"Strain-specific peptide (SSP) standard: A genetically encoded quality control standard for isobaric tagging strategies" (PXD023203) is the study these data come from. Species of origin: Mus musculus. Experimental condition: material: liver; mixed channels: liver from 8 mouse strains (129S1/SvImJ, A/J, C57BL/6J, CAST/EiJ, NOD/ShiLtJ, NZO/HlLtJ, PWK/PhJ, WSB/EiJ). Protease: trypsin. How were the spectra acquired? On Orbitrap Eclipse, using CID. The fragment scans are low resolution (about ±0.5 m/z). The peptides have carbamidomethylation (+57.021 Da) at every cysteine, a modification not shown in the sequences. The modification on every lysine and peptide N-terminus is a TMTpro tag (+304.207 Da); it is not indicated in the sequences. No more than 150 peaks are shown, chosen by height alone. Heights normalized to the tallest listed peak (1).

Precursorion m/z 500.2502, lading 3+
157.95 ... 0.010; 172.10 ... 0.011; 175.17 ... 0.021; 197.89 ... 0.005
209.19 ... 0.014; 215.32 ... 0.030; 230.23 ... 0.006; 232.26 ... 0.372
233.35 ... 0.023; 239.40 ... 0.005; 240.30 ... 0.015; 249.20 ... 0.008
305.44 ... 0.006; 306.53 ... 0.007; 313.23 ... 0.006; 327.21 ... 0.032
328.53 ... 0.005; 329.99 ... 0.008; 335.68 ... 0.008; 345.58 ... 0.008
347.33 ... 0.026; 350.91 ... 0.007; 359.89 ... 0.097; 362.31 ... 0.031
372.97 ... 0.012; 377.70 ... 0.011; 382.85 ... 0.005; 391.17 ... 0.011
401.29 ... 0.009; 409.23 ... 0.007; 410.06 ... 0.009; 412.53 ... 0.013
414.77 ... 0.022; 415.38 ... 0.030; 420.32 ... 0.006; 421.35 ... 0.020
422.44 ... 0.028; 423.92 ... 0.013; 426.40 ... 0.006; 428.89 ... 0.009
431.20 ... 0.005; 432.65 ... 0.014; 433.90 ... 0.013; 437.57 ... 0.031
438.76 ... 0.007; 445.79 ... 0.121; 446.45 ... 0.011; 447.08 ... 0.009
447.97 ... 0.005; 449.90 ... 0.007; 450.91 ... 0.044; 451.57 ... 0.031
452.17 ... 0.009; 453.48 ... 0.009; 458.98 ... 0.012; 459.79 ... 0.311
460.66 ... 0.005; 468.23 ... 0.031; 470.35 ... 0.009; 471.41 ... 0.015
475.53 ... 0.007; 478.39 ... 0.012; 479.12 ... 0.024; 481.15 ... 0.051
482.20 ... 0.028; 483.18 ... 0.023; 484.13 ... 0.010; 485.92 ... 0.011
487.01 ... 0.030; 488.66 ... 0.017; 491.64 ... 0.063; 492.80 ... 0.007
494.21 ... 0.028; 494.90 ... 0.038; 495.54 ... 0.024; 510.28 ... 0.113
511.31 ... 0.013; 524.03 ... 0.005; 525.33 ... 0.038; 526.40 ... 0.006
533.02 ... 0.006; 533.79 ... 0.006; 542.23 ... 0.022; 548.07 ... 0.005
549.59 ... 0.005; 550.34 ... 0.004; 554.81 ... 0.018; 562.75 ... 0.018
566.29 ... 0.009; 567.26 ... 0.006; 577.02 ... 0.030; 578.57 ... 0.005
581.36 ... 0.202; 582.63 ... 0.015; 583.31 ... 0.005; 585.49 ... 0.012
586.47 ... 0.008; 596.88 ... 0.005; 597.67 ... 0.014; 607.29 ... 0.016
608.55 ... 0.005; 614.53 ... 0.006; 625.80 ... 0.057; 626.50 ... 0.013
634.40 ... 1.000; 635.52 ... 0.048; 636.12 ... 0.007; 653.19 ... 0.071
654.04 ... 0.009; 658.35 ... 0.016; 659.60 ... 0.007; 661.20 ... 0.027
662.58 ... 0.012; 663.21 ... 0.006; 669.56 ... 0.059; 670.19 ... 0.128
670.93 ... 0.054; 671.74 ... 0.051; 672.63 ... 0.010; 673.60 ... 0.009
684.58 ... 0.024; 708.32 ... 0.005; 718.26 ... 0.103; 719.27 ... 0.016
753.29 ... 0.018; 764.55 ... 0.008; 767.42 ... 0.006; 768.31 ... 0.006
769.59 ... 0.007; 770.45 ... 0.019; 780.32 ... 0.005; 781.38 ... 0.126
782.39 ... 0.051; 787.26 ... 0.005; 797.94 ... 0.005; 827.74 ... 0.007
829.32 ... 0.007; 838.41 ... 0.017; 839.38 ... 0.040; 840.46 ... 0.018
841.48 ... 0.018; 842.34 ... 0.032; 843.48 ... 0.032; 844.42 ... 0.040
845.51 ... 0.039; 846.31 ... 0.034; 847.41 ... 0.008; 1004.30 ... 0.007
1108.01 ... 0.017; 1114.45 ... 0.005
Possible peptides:
1) GYQQHAYDGR, 99%
Chemical formula: C59[13C]7H96N18[15N]2O20
Monoisotopic mass: 1497.7285 Da
Residues whose order the peaks leave open: none
Labelled peaks:
* 175.17 = y1
* 232.26 = y2
* 347.33 = y3
* 510.28 = y4
* 581.36 = y5
* 718.26 = y6
* 359.89 = y6^2+
* 362.31 = b1
* 525.33 = b2
* 781.38 = b4
* 459.79 = b5^2+
* 495.54 = b6^2+
* 577.02 = b7^2+
* 634.40 = b8^2+
* 511.31 = y4 isotope
* 526.40 = b2 isotope
* 719.27 = y6 isotope
* 782.39 = b4 isotope